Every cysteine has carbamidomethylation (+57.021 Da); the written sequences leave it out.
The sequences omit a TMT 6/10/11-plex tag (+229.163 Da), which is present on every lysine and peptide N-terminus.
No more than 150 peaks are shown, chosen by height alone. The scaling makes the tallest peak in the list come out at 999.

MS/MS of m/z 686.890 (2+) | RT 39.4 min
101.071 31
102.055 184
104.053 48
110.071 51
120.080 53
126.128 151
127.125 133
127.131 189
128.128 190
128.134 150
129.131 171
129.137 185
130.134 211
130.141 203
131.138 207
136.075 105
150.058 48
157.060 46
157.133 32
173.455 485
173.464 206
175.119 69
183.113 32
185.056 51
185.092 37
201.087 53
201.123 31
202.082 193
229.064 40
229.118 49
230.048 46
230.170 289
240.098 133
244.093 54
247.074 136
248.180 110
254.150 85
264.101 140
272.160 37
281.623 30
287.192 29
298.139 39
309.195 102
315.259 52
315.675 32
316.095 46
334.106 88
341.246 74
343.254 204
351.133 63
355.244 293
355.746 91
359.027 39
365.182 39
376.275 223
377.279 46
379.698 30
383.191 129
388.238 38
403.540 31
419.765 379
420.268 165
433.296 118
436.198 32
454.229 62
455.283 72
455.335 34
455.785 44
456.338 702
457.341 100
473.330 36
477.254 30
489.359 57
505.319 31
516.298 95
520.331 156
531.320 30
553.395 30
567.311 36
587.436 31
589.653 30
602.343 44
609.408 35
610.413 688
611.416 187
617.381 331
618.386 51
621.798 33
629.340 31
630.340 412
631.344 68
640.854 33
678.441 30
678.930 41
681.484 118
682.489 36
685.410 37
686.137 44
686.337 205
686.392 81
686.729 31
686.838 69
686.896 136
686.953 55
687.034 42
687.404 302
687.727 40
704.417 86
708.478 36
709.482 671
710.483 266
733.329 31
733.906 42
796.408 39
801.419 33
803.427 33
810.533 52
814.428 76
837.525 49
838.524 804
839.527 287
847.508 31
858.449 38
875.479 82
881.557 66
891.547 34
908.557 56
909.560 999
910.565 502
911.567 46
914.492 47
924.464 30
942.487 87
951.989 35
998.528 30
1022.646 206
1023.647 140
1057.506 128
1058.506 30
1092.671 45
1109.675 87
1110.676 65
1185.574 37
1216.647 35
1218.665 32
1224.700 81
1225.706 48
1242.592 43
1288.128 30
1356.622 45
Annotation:
102.06 → immonium E
104.05 → immonium M
126.13 → reporter ion
127.13 → reporter ion
127.13 → reporter ion
128.13 → reporter ion
128.13 → reporter ion
129.13 → reporter ion
129.14 → reporter ion
130.13 → reporter ion
130.14 → reporter ion
131.14 → reporter ion
150.06 → y1
183.11 → internal LS-18
201.09 → internal EA
201.12 → internal LS
202.08 → internal SN
229.12 → internal VE
230.17 → tag ion
247.07 → y2-17
254.15 → internal PGV
264.10 → y2
272.16 → internal ALS
315.26 → a1
334.11 → y3-17
343.25 → b1
351.13 → y3
383.19 → internal PGVE
454.23 → internal PGVEA
456.34 → b2
457.34 → b2 iso1
553.40 → b3
567.31 → internal PGVEAL
610.41 → b4
611.42 → b4 iso1
681.48 → a5
682.49 → a5 iso1
709.48 → b5
710.48 → b5 iso1
810.53 → a6
838.52 → b6
839.53 → b6 iso1
891.55 → b7-18
909.56 → b7
910.57 → b7 iso1
911.57 → b7 iso2
1022.65 → b8
1023.65 → b8 iso1
1109.68 → b9
1110.68 → b9 iso1
First choice: ILPGVEALSNM (0.99)
Modified residues: only the fixed ones
Elemental formula: C58[13C]4H106N13[15N]O18S
Intensity explained: 56%
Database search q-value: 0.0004
Protein's organism: Homo sapiens

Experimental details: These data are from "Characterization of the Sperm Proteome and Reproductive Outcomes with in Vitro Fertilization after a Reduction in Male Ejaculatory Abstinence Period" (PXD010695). The origin of the sample is Homo sapiens. The sample: material: sperm from semen; clinical group: normal. Digested with trypsin. Instrument used: Orbitrap Fusion. Fragmentation used: HCD.